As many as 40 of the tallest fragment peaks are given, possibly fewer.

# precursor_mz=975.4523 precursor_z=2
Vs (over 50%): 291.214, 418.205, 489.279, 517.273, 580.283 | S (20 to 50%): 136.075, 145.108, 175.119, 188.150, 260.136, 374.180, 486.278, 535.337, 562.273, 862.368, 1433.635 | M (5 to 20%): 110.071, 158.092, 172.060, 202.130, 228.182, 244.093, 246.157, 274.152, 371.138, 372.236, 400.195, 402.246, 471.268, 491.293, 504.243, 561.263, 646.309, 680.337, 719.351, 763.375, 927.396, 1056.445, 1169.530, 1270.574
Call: [+144.1021]-DTGVYTIEMTDQNYR
ID confidence: almost certain, 99%
Modifications: an iTRAQ 4-plex tag on the N-terminus
Molecular formula: C80[13C]3H128N21[15N]O30S
Precursor mass error: -3.0 ppm
Intensity explained: 60%
Cleavages seen: 9 of 14
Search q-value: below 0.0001
Order taken from the database: T2-G3, M9-D11, Q12-Y14
Identified fragments: 136.075 [Y immonium]; 145.108 [tag ion]; 158.092 [y(1)-NH3]; 175.119 [y(1)]; 244.093 [internal DQ]; 260.136 [b(1)]; 400.195 [b(3)-H2O]; 418.205 [b(3)]; 489.279 [a(4)]; 517.273 [b(4)]; 562.273 [y(4)-H2O]; 580.283 [y(4)]; 680.337 [b(5)]; 763.375 [b(6)-H2O]; 927.396 [y(7)]; 1056.445 [y(8)]; 1169.530 [y(9)]; 1270.574 [y(10)]; 1433.635 [y(11)]

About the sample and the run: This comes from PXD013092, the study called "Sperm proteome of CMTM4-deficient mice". This sample is of Mus musculus origin. Recorded for this sample: material: sperm; itraq mix: Cmtm4 knockout and wild type. The digesting enzyme was trypsin. Spectra from Q Exactive.